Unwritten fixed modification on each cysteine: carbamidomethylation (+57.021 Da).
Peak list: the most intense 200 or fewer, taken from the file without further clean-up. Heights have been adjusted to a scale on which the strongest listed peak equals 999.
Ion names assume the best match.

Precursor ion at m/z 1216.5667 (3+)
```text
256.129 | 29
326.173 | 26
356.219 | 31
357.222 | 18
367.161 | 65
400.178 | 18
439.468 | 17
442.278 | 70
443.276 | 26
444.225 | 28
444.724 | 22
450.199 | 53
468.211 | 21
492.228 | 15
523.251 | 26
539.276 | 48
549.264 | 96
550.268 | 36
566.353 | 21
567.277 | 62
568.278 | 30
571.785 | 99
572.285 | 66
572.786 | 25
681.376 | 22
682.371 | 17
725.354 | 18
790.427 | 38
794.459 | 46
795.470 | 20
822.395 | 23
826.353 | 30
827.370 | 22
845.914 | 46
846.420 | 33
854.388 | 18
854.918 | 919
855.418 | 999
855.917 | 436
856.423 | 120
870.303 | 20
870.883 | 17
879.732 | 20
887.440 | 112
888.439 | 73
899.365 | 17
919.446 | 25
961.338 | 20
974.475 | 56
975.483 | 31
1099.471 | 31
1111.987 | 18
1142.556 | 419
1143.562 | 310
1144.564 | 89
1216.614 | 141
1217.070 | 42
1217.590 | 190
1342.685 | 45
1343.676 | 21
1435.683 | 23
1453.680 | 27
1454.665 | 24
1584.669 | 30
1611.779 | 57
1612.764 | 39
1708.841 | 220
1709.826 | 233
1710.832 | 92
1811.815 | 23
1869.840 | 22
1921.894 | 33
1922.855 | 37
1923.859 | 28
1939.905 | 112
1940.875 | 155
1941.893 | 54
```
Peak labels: y4+ (442.28); y8+ (887.44); y8++ (444.23); y9+ +S (974.48); y10++ +A (523.25); y11+ +P (1142.56); y11++ (571.79); y13+ +TV (1342.69); y16+ +PGD (1611.78); y17+ +P (1708.84); y17++ (854.92); b3+ +LLE (356.22); b5+ +PL (566.35); b6+ +D (681.38); b7+ +L (794.46); b14+ (1453.68); b18+ (1811.82); b20+ +GA (1939.91); y17-H2O++ (845.91); b14-H2O+ (1435.68); b20-H2O+ (1921.89); internal-PAS (256.13); internal-PLD (326.17); internal-PPGD (367.16); internal-PPGDT (468.21); internal-PPGDTV (567.28); y8++ 13C (444.72); internal-PPGDTV 13C (568.28); y11++ 13C (572.29); y11++ 13C2 (572.79); y17-H2O++ 13C (846.42); y17++ 13C (855.42); y17++ 13C2 (855.92); y17++ 13C3 (856.42); y8+ 13C (888.44); y9+ 13C (975.48); y11+ 13C (1143.56); y11+ 13C2 (1144.56)
Peptide candidates:
1. LLEPLDLGGGDEDESEAAGAPPGDTVPASPCSTPLGR - strong
Modified residues: only the fixed ones
Calculated monoisotopic mass: 3646.6945 Da
Precursor error: -4.4 ppm
Matched intensity: 73%
Cleavages seen: 14 of 36
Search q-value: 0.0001
Measured neutral mass: 3646.678 Da
Stretches of unproven order: L1-E3, P4-L5, G8-E14, S15-A18, G19-A20, P22-D24, T25-V26, P30-T33, P34-R37

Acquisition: The sample originates from Cricetulus griseus. The sample: strain: CHO-K1 (monoclonal antibody producing); material: cells; medium: SFM-II; treatment: temperature shift to 31 °C. The peptides come from proteins digested with trypsin. Instrument and fragmentation method: Orbitrap Eclipse, HCD.